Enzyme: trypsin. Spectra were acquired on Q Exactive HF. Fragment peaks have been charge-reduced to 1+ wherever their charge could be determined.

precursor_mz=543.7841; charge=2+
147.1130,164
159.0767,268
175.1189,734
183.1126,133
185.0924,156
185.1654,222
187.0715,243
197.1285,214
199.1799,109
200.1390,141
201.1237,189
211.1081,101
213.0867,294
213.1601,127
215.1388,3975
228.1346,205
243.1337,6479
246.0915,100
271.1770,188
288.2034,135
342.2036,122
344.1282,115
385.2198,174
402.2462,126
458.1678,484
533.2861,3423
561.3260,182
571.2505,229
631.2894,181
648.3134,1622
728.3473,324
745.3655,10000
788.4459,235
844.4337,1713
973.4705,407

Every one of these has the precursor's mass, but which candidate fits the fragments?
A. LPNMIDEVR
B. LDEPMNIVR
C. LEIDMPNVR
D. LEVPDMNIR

LEVPDMNIR, candidate D. Matching the b and y ions to the spectrum gives 2 for A, 2 for B, 4 for C and 10 for D.

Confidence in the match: secure, 99%
Peak labels: 175.12 (y1), 185.09 (internal PD-CO), 197.13 (internal VP), 200.14 (internal NI-CO), 213.09 (internal PD), 215.14 (a2), 228.13 (internal NI), 243.13 (b2), 246.09 (internal MN), 271.18 (y2-NH3), 288.20 (y2), 342.20 (b3), 344.13 (internal PDM), 385.22 (y3-NH3), 402.25 (y3), 458.17 (internal PDMN), 533.29 (y4), 571.25 (internal PDMNI), 631.29 (y5-NH3), 648.31 (y5), 745.37 (y6), 844.43 (y7), 973.47 (y8)